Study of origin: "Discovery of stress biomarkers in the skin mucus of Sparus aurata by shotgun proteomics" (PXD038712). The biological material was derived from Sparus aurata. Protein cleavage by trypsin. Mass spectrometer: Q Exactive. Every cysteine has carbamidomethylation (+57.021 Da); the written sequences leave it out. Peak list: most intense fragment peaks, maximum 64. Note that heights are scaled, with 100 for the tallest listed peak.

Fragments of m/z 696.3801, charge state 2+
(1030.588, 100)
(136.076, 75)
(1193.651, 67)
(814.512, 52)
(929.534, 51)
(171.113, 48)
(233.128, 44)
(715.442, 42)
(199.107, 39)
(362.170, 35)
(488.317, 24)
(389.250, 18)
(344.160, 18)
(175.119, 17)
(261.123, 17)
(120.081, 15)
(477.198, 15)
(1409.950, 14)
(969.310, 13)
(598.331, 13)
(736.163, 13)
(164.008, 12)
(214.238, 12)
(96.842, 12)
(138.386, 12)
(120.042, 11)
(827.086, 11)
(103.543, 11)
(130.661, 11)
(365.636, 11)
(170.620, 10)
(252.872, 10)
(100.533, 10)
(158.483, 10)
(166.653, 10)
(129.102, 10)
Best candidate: TPYTDVNLVTIR
Estimated probability: 0.99
Modifications: none
Elemental formula: C62H102N16O20
Mass error: +0.0 ppm
Matched intensity: 74%
Backbone bonds with an ion: 8 of 11
Protein match: Isocitrate dehydrogenase [NAD] subunit, mitochondrial (IDH3A, A0A671UN86)
Position in protein: 143-154
Precursor neutral mass: 1390.746 Da
Order taken from the database: T1-P2, N7-L8, T10-I11
Interpreted peaks: 136.08 is Y immonium, 171.11 is a2+, 175.12 is y1+, 199.11 is b2+, 233.13 is int(PY-CO), 261.12 is int(PY), 344.16 is b3-H2O+, 362.17 is b3+, 389.25 is y3+, 477.20 is int(PYTD), 488.32 is y4+, 715.44 is y6+, 814.51 is y7+, 929.53 is y8+, 1030.59 is y9+, 1193.65 is y10+